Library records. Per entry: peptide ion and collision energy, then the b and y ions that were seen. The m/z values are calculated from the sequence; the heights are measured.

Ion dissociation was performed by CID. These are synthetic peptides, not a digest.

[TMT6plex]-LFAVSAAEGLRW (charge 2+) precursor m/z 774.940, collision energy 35
343.254; 40 (b1)
361.198; 3 (y2)
445.230; 4 (y8^2)
474.282; 3 (y3)
490.323; 37 (b2)
530.283; 1 (y10^2)
531.304; 62 (y4)
561.360; 57 (b3)
603.817; 1 (y11^2)
660.428; 60 (b4)
672.896; 100 (b11^2)
731.383; 16 (y6)
747.460; 52 (b5)
802.421; 20 (y7)
818.497; 19 (b6)
889.534; 80 (b7)
988.521; 35 (y9)
1018.577; 53 (b8)
1059.558; 41 (y10)
1075.599; 16 (b9)
1188.683; 13 (b10)
1206.627; 70 (y11)

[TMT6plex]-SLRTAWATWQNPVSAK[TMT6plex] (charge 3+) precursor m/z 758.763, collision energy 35
293.697; 1 (b3^2)
317.202; 1 (b1)
365.737; 4 (y5^2)
376.276; 14 (y1)
422.758; 3 (y6^2)
430.286; 1 (b2)
447.313; 13 (y2)
472.779; 3 (b6^2)
486.787; 1 (y7^2)
508.298; 4 (b7^2)
534.345; 46 (y3)
558.822; 12 (b8^2)
586.387; 2 (b3)
630.351; 3 (y9^2)
633.413; 15 (y4)
651.861; 20 (b9^2)
687.435; 1 (b4)
715.891; 83 (b10^2)
730.466; 95 (y5)
772.912; 100 (b11^2)
821.439; 15 (b12^2)
844.509; 28 (y6)
870.973; 24 (b13^2)
914.489; 12 (b14^2)
944.552; 5 (b6)
950.007; 3 (b15^2)
972.568; 6 (y7)
979.544; 3 (y15^2)
1015.589; 7 (b7)
1116.636; 8 (b8)
1158.647; 2 (y8)
1259.695; 2 (y9)
1302.716; 6 (b9)
1330.732; 1 (y10)
1430.774; 5 (b10)
1544.817; 7 (b11)

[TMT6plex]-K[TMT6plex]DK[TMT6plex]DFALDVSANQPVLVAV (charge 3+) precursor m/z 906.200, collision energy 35
587.428; 3 (b1)
597.397; 2 (y6)
725.456; 2 (y7)
810.982; 100 (b8^2)
860.516; 3 (b9^2)
939.551; 2 (b11^2)
996.572; 5 (b12^2)
1060.601; 34 (b13^2)
1158.662; 10 (b15^2)
1215.204; 9 (b16^2)
1264.738; 2 (b17^2)

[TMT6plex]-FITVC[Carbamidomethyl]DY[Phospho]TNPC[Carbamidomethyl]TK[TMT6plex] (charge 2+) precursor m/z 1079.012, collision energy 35
376.276; 25 (y1)
377.239; 30 (b1)
475.252; 2 (y6^2)
477.323; 16 (y2)
490.323; 42 (b2)
591.370; 35 (b3)
637.354; 5 (y3)
690.439; 41 (b4)
734.407; 100 (y4)
783.830; 1 (y10^2)
834.354; 21 (y11^2)
848.450; 21 (y5)
850.469; 16 (b5)
890.896; 4 (y12^2)
949.497; 24 (y6)
965.496; 76 (b6)
1192.527; 48 (y7)
1208.526; 12 (b7)
1307.554; 16 (y8)
1309.574; 13 (b8)
1423.617; 39 (b9)
1467.585; 18 (y9)
1520.669; 3 (b10)
1566.653; 16 (y10)
1667.701; 26 (y11)
1680.700; 3 (b11)
1780.785; 7 (y12)
1781.748; 14 (b12)

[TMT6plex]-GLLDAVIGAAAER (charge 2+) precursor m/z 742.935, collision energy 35
287.192; 10 (b1)
400.276; 19 (b2)
429.246; 1 (y9^2)
446.236; 2 (y4)
513.360; 13 (b3)
517.273; 3 (y5)
574.294; 14 (y6)
628.387; 95 (b4)
687.378; 16 (y7)
699.424; 24 (b5)
786.447; 10 (y8)
798.492; 39 (b6)
857.484; 100 (y9)
911.576; 18 (b7)
968.598; 9 (b8)
972.511; 24 (y10)
1039.635; 10 (b9)
1085.595; 18 (y11)
1110.672; 7 (b10)
1181.709; 5 (b11)
1198.679; 5 (y12)
1310.752; 10 (b12)

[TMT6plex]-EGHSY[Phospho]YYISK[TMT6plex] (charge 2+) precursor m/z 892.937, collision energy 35
359.213; 18 (b1)
376.276; 43 (y1)
416.234; 5 (b2)
442.181; 2 (b5^2)
463.308; 27 (y2)
523.713; 30 (b6^2)
553.293; 15 (b3)
573.278; 1 (y6^2)
576.392; 15 (y3)
605.244; 2 (b7^2)
616.794; 2 (y7^2)
640.325; 5 (b4)
685.323; 1 (y8^2)
705.302; 5 (b9^2)
713.834; 9 (y9^2)
739.455; 15 (y4)
883.355; 100 (b5)
902.518; 8 (y5)
1046.418; 6 (b6)
1145.548; 7 (y6)
1209.482; 10 (b7)
1232.580; 17 (y7)
1322.566; 23 (b8)
1369.639; 9 (y8)
1409.598; 9 (b9)
1426.661; 19 (y9)

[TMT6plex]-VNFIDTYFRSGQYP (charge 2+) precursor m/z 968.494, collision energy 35
329.239; 11 (b1)
443.282; 18 (b2)
590.350; 24 (b3)
703.434; 17 (b4)
707.347; 11 (y6)
747.357; 1 (y12^2)
804.378; 4 (y13^2)
818.461; 100 (b5)
854.416; 13 (y7)
919.509; 11 (b6)
1017.479; 11 (y8)
1082.572; 13 (b7)
1118.526; 100 (y9)
1229.640; 9 (b8)
1233.553; 31 (y10)
1346.638; 16 (y11)
1493.706; 8 (y12)
1607.749; 22 (y13)

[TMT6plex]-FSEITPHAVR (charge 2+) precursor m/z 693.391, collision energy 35
274.187; 3 (y2)
290.172; 2 (y5^2)
345.224; 8 (y3)
377.239; 35 (b1)
464.271; 19 (b2)
482.283; 7 (y4)
505.275; 1 (y9^2)
521.282; 100 (b7^2)
556.801; 92 (b8^2)
579.336; 51 (y5)
593.313; 91 (b3)
606.335; 35 (b9^2)
680.384; 35 (y6)
706.397; 35 (b4)
793.468; 70 (y7)
807.445; 97 (b5)
904.498; 7 (b6)
922.510; 24 (y8)
1009.543; 87 (y9)
1041.557; 16 (b7)
1112.594; 20 (b8)
1211.662; 35 (b9)

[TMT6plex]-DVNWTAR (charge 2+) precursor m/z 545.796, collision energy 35
175.119; 31 (y1)
246.156; 7 (y2)
345.197; 68 (b1)
347.204; 10 (y3)
444.266; 18 (b2)
533.283; 14 (y4)
558.308; 47 (b3)
647.326; 25 (y5)
744.388; 56 (b4)
746.394; 100 (y6)
845.435; 64 (b5)
916.473; 59 (b6)

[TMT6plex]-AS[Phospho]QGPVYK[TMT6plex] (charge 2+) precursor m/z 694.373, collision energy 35
301.207; 26 (b1)
376.276; 56 (y1)
396.744; 4 (y5^2)
468.206; 22 (b2)
539.339; 47 (y2)
544.273; 7 (y7^2)
596.264; 56 (b3)
638.407; 15 (y3)
653.286; 100 (b4)
735.460; 47 (y4)
792.482; 60 (y5)
849.407; 25 (b6)
920.540; 46 (y6)
1012.470; 28 (b7)
1087.539; 4 (y7)

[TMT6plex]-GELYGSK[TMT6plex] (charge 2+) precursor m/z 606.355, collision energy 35
287.192; 15 (b1)
376.276; 26 (y1)
416.234; 100 (b2)
463.308; 21 (y2)
520.329; 88 (y3)
529.318; 74 (b3)
683.393; 95 (y4)
692.382; 57 (b4)
749.403; 26 (b5)
796.477; 83 (y5)
836.435; 19 (b6)
925.519; 16 (y6)

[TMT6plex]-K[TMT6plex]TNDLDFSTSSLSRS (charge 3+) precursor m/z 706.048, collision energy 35
294.218; 2 (b1^2)
344.742; 2 (b2^2)
349.183; 1 (y3)
401.763; 5 (b3^2)
459.276; 100 (b4^2)
462.267; 2 (y4)
515.818; 10 (b5^2)
549.299; 4 (y5)
573.332; 82 (b6^2)
587.428; 3 (b1)
600.299; 2 (y11^2)
636.331; 8 (y6)
646.866; 13 (b7^2)
657.812; 1 (y12^2)
688.476; 9 (b2)
690.382; 10 (b8^2)
737.379; 10 (y7)
740.906; 4 (b9^2)
784.422; 4 (b10^2)
802.519; 1 (b3)
824.411; 16 (y8)
827.938; 5 (b11^2)
884.480; 5 (b12^2)
917.546; 2 (b4)
927.996; 4 (b13^2)
971.479; 55 (y9)
1086.506; 8 (y10)
1145.657; 2 (b6)
1199.590; 20 (y11)
1314.617; 1 (y12)
1529.708; 1 (y14)

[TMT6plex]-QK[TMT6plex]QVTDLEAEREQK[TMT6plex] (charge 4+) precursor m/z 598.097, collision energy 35
330.524; 2 (y6^3)
358.229; 12 (b1)
376.276; 10 (y1)
395.243; 20 (y4^2)
422.276; 18 (b3^2)
459.764; 2 (y5^2)
471.810; 18 (b4^2)
495.283; 51 (y6^2)
504.334; 8 (y2)
522.334; 8 (b5^2)
559.804; 4 (y7^2)
579.848; 100 (b6^2)
586.337; 8 (b11^3)
616.346; 80 (y8^2)
629.351; 6 (b12^3)
633.377; 12 (y3)
636.390; 20 (b7^2)
672.037; 6 (b13^3)
673.859; 8 (y9^2)
678.053; 43 (y13^3)
700.911; 67 (b8^2)
715.487; 8 (b2)
724.383; 20 (y10^2)
736.430; 14 (b9^2)
773.917; 14 (y11^2)
800.951; 20 (b10^2)
837.947; 6 (y12^2)
943.523; 2 (b12^2)

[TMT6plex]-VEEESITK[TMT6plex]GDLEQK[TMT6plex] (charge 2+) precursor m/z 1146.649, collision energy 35
329.239; 2 (b1)
376.276; 11 (y1)
458.281; 12 (b2)
504.334; 27 (y2)
587.324; 16 (b3)
633.377; 10 (y3)
638.387; 1 (y7^2)
687.898; 3 (b8^2)
688.911; 13 (y8^2)
716.366; 26 (b4)
745.453; 9 (y9^2)
746.461; 100 (y4)
773.922; 25 (b10^2)
788.969; 26 (y10^2)
803.398; 24 (b5)
830.464; 6 (b11^2)
853.490; 17 (y11^2)
861.488; 9 (y5)
894.985; 17 (b12^2)
916.482; 14 (b6)
918.012; 21 (y12^2)
918.509; 62 (y6)
959.014; 13 (b13^2)
982.533; 16 (y13^2)
1017.530; 10 (b7)
1275.767; 19 (y7)
1374.788; 26 (b8)
1376.815; 37 (y8)
1431.810; 8 (b9)
1489.899; 9 (y9)
1546.836; 94 (b10)
1576.931; 21 (y10)
1659.921; 7 (b11)
1705.974; 8 (y11)
1788.963; 23 (b12)
1835.016; 7 (y12)
1917.022; 10 (b13)
1964.059; 6 (y13)